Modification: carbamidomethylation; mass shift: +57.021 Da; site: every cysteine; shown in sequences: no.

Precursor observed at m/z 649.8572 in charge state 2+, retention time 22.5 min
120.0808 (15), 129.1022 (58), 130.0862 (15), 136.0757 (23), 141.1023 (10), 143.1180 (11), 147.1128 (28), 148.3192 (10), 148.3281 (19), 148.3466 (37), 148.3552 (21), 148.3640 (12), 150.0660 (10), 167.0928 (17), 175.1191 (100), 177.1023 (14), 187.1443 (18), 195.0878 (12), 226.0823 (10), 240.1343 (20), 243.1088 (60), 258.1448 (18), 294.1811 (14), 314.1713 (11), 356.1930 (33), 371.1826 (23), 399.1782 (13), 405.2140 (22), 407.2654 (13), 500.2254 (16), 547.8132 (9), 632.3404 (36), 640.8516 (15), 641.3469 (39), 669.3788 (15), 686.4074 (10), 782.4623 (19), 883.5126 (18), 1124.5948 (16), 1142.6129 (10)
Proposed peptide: GFGHTLGNALRR - fairly confident
Calculated monoisotopic mass: 1297.7004 Da; Mass error: -0.4 ppm; Intensity explained: 48%; Cleavages seen: 5 of 11; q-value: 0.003; Stretches of unproven order: G1-F2, G3-H4, G7-R11
Fragment ions:
| m/z | ion |
|---|---|
| 175.12 | y1 |
| 686.41 | y6 |
| 547.81 | y10^2 |
| 399.18 | b4 |
| 500.23 | b5 |
| 1124.59 | b11 |
| 669.38 | y6-17 |
| 782.46 | y7-17 |
| 883.51 | y8-17 |
| 177.10 | a2 |
| 371.18 | a4 |
| 640.85 | p-18^2 |
| 641.35 | p-17^2 |
| 243.11 | internal-GNA |
| 356.19 | internal-LGNA |
| 120.08 | Imm-F |

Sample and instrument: The enzyme used for digestion was trypsin. MS/MS on Orbitrap Fusion Lumos, fragmentation by HCD.